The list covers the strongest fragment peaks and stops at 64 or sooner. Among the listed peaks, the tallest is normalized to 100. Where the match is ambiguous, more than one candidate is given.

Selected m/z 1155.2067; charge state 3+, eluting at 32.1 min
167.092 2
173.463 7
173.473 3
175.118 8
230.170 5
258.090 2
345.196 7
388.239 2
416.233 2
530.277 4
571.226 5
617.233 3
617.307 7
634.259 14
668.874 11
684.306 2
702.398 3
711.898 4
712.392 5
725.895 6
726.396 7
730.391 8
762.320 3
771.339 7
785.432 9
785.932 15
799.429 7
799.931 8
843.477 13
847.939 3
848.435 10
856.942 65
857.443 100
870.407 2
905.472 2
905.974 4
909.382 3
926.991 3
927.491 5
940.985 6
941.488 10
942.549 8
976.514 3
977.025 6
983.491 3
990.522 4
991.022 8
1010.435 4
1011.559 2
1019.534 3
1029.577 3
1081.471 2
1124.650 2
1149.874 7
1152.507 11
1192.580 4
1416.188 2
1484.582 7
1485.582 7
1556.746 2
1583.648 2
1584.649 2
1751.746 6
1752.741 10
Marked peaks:
175.12 y1
230.17 intact tag
258.09 int PC[+57.0215]
345.20 b1
388.24 a2
416.23 b2
530.28 b3
571.23 int H[+57.0215]NFD
617.23 y5-NH3
617.31 b4
634.26 y5
668.87 b10(2+)
702.40 a5
725.90 b11(2+)
726.40 b11(2+) M+1
730.39 b5
762.32 y6
799.43 b12(2+)
799.93 b12(2+) M+1
843.48 b6
847.94 b13-H2O(2+)
848.44 b13-NH3(2+)
856.94 b13(2+)
857.44 b13(2+) M+1
905.47 b14(2+)
905.97 b14(2+) M+1
909.38 y7
940.99 b15(2+)
941.49 b15(2+) M+1
942.55 b7
990.52 b16(2+)
991.02 b16(2+) M+1
1010.44 y8
1011.56 b8-H2O
1029.58 b8
1081.47 y9
1124.65 b9-H2O
1152.51 y10
1484.58 y13
1485.58 y13 M+1
1583.65 y14
1584.65 y14 M+1
1751.75 y16
1752.74 y16 M+1
First choice: [+229.1629]-DANSILVSIH[+57.0215]NFDPAVGC[+57.0215]DAATFQPC[+57.0215]SDR
Confidence in the match: 0.75
Precursor neutral mass: 3462.598 Da

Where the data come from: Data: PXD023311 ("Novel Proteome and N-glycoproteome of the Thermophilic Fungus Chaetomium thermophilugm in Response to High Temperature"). Taxon: Thermochaetoides thermophila. Experimental condition: strain: CGMCC 3.17990; material: mycelium; medium: CCM medium; time: 3 days growth; temperature: 30, 50 and 55 °C mixed in one TMT set; fraction: 1. The proteins had been digested by trypsin. The mass spectrometer used was Q Exactive Plus, with HCD as the fragmentation method.